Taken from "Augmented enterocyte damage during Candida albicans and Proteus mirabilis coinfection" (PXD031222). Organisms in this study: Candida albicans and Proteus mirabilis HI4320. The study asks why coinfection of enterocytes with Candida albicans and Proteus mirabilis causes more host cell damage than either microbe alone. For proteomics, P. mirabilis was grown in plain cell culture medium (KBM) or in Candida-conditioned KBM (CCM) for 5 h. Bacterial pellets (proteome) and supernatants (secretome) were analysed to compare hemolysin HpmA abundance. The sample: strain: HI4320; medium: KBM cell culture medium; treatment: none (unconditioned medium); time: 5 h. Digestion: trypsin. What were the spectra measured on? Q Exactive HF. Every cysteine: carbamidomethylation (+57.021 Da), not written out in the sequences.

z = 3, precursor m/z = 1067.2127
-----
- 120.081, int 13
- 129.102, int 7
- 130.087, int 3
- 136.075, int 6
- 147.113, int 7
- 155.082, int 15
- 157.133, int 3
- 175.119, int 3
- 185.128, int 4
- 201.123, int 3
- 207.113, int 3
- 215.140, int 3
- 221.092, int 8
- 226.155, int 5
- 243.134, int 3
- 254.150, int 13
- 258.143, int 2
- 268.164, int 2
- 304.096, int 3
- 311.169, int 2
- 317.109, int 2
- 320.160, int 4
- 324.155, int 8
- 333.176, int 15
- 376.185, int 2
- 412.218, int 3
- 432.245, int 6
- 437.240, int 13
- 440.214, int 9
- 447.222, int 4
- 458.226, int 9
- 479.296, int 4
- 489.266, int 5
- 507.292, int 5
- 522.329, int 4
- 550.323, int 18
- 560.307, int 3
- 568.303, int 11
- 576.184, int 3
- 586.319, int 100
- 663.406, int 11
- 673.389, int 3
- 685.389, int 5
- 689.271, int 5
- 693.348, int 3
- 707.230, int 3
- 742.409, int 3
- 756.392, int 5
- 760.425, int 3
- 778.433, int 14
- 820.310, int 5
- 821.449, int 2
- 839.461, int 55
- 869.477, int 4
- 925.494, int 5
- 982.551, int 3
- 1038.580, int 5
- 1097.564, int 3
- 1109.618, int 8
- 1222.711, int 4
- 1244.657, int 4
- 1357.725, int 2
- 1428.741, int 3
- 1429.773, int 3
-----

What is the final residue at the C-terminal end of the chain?
Residue: lysine (K).

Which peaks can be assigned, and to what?
y1 = 147.11; y3 = 333.18; y4 = 432.25; y5 = 489.27; y6 = 586.32; y7 = 685.39; y8 = 742.41; y9 = 839.46; b2 = 221.09; b3 = 320.16; b7 = 756.39; b8 = 869.48; b9 = 982.55; b11 = 1244.66; y1-H2O = 129.10; y1-NH3 = 130.09; y2-H2O = 258.14; y6-H2O = 568.30; y9-H2O = 821.45; internal PG = 155.08; internal LA-CO = 157.13; internal LA = 185.13; internal EL-CO = 215.14; internal EL = 243.13; internal GVP = 254.15; internal IPG = 268.16; internal MGD = 304.10; internal GVPG = 311.17; internal SDN = 317.11; internal PPE = 324.16; internal IDF = 376.19; internal PPEL = 437.24; internal DNIP = 440.21; internal DFLA = 447.22; internal PGVPGV = 507.29; internal PPELI = 550.32; internal PPELII = 663.41; imm. F = 120.08; imm. Y = 136.08

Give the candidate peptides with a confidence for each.
YGVPPELIIDFLALMGDSSDNIPGVPGVGEK
Chance of being right: 99%

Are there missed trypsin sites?
No site was missed.

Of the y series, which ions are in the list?
y1, y3, y4, y5, y6, y7, y8 and y9.

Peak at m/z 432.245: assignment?
What appears at m/z 432.245 is y4, namely the last 4 residues (VGEK), charge 1+.

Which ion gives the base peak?
The signal at m/z 586.319 corresponds to y6, namely the last 6 residues (PGVGEK), charge 1+.